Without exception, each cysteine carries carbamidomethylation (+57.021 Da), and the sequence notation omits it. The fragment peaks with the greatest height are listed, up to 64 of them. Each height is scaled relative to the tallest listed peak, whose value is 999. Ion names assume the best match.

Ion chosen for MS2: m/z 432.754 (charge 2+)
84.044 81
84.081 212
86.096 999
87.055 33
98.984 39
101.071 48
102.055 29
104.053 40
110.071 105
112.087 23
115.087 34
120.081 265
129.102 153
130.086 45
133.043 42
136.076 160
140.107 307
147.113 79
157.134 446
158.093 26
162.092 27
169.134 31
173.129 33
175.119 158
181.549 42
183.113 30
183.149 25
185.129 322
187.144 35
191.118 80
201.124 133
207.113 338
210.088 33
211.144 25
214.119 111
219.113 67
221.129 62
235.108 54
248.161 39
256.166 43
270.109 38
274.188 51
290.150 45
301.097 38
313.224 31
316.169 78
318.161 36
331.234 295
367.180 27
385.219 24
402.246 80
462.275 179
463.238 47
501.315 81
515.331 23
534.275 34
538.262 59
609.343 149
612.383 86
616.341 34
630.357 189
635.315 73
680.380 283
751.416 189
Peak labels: 147.113 y1 +K | 331.234 y2 +K[+56.0262] | 462.275 y3 +M | 609.343 y4 +F | 680.380 y5 +A | 751.416 y6 +A | 185.129 b2 +LA | 256.166 b3 +A | 534.275 b5 +FM | 129.102 y1-18 | 130.086 y1-17 | 313.224 y2-18 | 385.219 b4-18 | 157.134 a2 | 191.118 int AF-28 | 219.113 int AF | 290.150 int AAF | 316.169 int MK[+56.0262] | 463.238 int FMK[+56.0262] | 84.081 Imm-K-17 | 86.096 Imm-L/I | 104.053 Imm-M | 120.081 Imm-F
Assignment: LAAFMK[+56.0262]K [good]
PTMs: propionylation on K6 | Calculated mass: 863.4939 Da | Intensity explained: 58% | Cleavages seen: 6 of 6 | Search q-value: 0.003 | Protein's organism: Homo sapiens

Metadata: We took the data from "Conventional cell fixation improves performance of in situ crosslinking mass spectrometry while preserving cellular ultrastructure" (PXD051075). Species listed for the study: Escherichia coli and Homo sapiens. Sample conditions: strain: A549; material: cells; treatment: no fixation; dose: 1 mM labeling reagent; time: 30 min labeling; medium: Ham's F-12K with 10% FBS. Cleaved with trypsin. Instrument: Orbitrap Eclipse (fragmentation by HCD).